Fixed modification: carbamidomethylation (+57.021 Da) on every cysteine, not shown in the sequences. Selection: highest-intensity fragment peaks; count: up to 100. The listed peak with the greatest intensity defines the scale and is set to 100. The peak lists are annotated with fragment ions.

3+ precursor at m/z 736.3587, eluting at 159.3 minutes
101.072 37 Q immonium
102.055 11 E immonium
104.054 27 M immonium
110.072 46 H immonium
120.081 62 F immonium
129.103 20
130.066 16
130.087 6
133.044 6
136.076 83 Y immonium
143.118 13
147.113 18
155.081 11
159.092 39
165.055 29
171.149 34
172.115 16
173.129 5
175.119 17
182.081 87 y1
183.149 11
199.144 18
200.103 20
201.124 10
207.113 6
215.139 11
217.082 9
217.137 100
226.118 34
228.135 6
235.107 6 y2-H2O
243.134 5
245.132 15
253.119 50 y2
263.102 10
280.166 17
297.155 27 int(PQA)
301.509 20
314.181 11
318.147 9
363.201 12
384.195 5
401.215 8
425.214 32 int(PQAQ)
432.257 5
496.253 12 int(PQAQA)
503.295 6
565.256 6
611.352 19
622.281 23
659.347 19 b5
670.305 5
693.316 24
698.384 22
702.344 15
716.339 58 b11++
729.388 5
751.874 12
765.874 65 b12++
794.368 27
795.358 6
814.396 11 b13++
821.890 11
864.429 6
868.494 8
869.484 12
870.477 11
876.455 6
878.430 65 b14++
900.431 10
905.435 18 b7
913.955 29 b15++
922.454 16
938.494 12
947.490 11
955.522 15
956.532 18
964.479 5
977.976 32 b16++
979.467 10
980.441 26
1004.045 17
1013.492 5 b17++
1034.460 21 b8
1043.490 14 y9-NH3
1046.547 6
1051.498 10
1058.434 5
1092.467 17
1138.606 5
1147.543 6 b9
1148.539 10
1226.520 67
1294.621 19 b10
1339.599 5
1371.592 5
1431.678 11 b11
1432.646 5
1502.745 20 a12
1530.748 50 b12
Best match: LREPYMDEIFHVPQAQAY (confidence 0.99)
Theoretical neutral mass: 2206.0517 Da; Precursor error: +1.2 ppm; Share of listed intensity explained: 46%; Bond coverage: 12 of 17; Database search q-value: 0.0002; Protein: Dol-P-Glc:Glc(2)Man(9)GlcNAc(2)-PP-Dol alpha-1,2-glucosyltransferase (ALG10, Q5ZKB3); Location: 31-48; Neutral mass: 2206.054 Da; Termini: one end was not made by the enzyme

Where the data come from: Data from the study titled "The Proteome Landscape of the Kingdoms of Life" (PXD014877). Experimental condition: organism: Gallus gallus; fraction: high-pH fraction 7. Enzyme used for proteolysis: trypsin. The instrument in this experiment was Q Exactive; ions were fragmented by HCD.